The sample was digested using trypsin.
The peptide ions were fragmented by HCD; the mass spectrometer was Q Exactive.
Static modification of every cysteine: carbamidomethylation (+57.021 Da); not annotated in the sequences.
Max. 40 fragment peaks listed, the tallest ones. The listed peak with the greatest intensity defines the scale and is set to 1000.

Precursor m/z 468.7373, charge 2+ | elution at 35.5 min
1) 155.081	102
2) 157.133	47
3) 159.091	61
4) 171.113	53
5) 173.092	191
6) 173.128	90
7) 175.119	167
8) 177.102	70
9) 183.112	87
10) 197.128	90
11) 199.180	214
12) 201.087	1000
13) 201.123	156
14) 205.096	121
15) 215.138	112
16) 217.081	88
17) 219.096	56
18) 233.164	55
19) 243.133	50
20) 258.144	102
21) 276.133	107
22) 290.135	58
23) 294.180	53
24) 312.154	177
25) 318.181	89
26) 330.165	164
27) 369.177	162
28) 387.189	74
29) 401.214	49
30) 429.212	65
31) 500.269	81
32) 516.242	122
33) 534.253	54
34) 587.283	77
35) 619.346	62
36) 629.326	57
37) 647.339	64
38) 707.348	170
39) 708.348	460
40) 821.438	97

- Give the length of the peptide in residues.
  9 residues.

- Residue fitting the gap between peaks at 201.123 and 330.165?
  The gap amounts to 129.042; the matching residue is glutamate (E) at residue mass 129.043.

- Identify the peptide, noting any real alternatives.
  * LSELGFAEA: very high, 98%

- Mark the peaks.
  a2 173.128; b2-H2O 183.112; y2-H2O 201.087; b2 201.123; y2 219.096; GFA internal 276.133; y3 290.135; b3-H2O 312.154; LGF internal 318.181; b3 330.165; SELG internal 387.189; b5 500.269; a6 619.346; b6-H2O 629.326; b6 647.339

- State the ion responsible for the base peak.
  Assignment for m/z 201.087: y2-H2O, i.e. the last 2 residues (EA), charge 1+ after loss of water.

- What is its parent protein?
  L-ascorbate peroxidase 1, cytosolic (LOC104232845, A0A1U7XD90, Nicotiana sylvestris), residues 242 to 250; the same sequence is also encoded elsewhere (other genes: 3).